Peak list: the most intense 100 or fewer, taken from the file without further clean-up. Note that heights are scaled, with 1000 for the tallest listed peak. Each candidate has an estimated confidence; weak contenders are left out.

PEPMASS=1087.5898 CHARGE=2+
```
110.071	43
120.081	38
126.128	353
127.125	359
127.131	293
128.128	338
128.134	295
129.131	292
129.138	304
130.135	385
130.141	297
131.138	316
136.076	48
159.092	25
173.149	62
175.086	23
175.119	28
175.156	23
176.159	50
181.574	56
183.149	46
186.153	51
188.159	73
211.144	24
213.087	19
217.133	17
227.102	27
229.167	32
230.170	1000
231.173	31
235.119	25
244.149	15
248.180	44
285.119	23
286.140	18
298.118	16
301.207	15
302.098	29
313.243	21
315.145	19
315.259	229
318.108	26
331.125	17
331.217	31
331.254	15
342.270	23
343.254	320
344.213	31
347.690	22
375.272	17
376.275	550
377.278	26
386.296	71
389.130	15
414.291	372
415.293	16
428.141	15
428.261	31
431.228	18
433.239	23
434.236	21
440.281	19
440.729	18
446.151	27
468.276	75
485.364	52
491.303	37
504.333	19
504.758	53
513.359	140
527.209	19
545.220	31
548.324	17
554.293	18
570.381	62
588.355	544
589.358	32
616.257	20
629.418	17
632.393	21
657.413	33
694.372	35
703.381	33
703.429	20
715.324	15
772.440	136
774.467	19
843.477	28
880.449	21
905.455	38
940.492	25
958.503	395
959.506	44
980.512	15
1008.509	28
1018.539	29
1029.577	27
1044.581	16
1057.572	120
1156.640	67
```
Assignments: 376.28 -> y1+ +K[TMT6plex], 491.30 -> y2+ +D, 588.36 -> y3+ +P, 703.38 -> y4+ +D, 905.46 -> y5+ +W[Oxidation], 1018.54 -> y6+ +I, 343.25 -> b1+ +[TMT6plex]-I, 414.29 -> b2+ +A, 513.36 -> b3+ +V, 570.38 -> b4+ +G, 657.41 -> b5+ +S, 772.44 -> b6+ +D, 843.48 -> b7+ +A, 958.50 -> b8+ +D, 1057.57 -> b9+ +V, 1156.64 -> b10+ +V, 940.49 -> b8-H2O+, 315.26 -> a1+, 386.30 -> a2+, 485.36 -> a3+, 629.42 -> a5+, 1029.58 -> a9+, 213.09 -> int DP, 286.14 -> int ADV, 302.10 -> int DAD, 318.11 -> int W[Oxidation]D, 331.13 -> int GSDA, 389.13 -> int SDAD, 159.09 -> Imm-W, 230.17 -> tag ion, 126.13 -> reporter ion, 127.13 -> reporter ion, 127.13 -> reporter ion, 128.13 -> reporter ion, 128.13 -> reporter ion, 129.13 -> reporter ion, 129.14 -> reporter ion, 130.14 -> reporter ion, 130.14 -> reporter ion, 131.14 -> reporter ion, 231.17 -> tag ion isotope, 377.28 -> y1+ isotope, 415.29 -> b2+ isotope, 589.36 -> y3+ isotope, 959.51 -> b8+ isotope
Proposed peptide: [TMT6plex]-IAVGSDADVVIW[Oxidation]DPDK[TMT6plex]
Estimated probability: 0.90
Chemical formula: C92[13C]8H158N20[15N]2O31
Explained intensity: 83%
Cleavages seen: 15 of 15
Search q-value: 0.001
Protein: Dihydropyrimidinase-related protein 1 (Crmp1, P97427)
Residues: 401-416
Precursor neutral mass: 2173.165 Da
Order taken from the database: none

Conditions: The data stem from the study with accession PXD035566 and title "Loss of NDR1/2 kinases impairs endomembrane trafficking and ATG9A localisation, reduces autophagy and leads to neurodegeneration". Source organism: Mus musculus. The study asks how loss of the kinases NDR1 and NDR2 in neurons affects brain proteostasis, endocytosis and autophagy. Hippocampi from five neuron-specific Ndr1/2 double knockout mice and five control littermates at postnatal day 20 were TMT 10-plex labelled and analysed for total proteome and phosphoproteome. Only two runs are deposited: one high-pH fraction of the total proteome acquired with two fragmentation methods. Sample conditions: strain: C57BL/6J background; material: hippocampus; time: postnatal day 20; extract: total proteome (phospho-enrichment flow-through), high-pH reversed-phase fraction; tmt mix: 5 control and 5 Ndr1/2 double knockout hippocampi; fraction: high-pH fraction 4. Digestion: trypsin. Fragmentation: HCD; instrument: Orbitrap Eclipse.